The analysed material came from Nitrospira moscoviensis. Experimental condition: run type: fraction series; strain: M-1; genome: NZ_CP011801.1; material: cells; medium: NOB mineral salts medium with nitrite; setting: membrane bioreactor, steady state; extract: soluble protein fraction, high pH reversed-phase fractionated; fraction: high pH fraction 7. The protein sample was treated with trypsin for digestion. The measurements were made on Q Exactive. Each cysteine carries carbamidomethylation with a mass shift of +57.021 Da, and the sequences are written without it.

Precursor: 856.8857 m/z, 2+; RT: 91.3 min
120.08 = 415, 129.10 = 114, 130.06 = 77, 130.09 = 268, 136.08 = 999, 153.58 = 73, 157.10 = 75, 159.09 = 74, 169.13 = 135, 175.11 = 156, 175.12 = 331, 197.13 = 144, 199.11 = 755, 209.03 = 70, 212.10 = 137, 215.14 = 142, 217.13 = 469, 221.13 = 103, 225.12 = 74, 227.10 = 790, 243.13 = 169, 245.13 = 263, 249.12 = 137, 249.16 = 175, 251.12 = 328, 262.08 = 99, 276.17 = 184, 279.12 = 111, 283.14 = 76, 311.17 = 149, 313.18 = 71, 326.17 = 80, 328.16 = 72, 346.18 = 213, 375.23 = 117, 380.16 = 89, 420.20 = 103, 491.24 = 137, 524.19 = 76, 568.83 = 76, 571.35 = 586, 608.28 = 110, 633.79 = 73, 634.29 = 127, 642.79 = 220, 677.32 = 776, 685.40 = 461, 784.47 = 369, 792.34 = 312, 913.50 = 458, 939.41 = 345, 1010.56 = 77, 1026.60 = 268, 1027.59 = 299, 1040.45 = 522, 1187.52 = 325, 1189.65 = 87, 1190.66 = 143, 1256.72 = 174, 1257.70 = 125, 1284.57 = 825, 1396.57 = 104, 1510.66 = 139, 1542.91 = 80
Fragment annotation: 1284.57: y10, 677.32: y5, 1040.45: y8, 120.08: imm(F), 939.41: y7, 175.12: y1, 1187.52: y9, 792.34: y6, 642.79: y10²⁺, 346.18: internal PFT, 175.11: a2, 1510.66: y12, 491.24: y4, 634.29: y10-NH3²⁺, 1396.57: y11-NH3, 420.20: y3, 159.09: imm(W), 633.79: y10-H2O²⁺, 328.16: internal PFT-H2O
Top hit: TTPEPFTFDWANMR - secure, 99%
Chemical formula: C78H109N19O23S
Monoisotopic mass: 1711.7664 Da
Bond coverage: 10 of 13
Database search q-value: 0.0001
Taxon: Nitrospira moscoviensis
Neutral mass: 1711.757 Da